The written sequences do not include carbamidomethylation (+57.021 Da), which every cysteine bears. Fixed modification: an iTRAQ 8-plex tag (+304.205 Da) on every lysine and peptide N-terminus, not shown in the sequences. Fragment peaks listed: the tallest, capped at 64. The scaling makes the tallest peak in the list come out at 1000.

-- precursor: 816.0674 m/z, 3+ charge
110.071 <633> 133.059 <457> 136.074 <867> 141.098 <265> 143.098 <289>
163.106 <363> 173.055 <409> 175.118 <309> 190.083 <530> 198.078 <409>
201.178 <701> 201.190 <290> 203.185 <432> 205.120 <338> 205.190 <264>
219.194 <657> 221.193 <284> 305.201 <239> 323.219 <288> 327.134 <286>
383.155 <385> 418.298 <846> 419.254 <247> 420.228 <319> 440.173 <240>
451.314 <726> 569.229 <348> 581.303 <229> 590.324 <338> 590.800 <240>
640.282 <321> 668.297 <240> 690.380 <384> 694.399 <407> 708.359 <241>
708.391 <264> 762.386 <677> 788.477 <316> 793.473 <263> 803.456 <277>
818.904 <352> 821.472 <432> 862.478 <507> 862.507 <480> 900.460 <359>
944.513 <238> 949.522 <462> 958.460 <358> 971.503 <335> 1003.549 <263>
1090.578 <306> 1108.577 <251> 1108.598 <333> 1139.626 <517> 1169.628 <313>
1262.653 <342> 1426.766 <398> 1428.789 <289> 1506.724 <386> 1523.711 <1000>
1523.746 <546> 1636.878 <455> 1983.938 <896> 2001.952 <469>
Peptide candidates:
#1 IGGTNHSHATQDLYDSIAAGN - more likely than not
Assignments: 1983.938 (b16-H2O), 136.074 (Imm-Y), 418.298 (b1), 762.386 (b12++), 110.071 (Imm-H), 1523.746 (b12), 190.083 (y2), 2001.952 (b16), 133.059 (y1), 173.055 (y2-NH3), 1506.724 (b12-NH3), 900.460 (b14++), 1262.653 (b10-H2O), 590.324 (b9++), 971.503 (b7), 1090.578 (b8-H2O), 1108.577 (b8), 581.303 (b9-H2O++)

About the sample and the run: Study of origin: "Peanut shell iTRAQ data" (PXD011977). The sample was obtained from Arachis hypogaea. Recorded for this sample: run type: fraction series; material: shell; extract: high-pH reversed-phase peptide fraction; itraq channels: mixed treatment conditions. enzyme=trypsin. Mass spectrometer: TripleTOF 5600.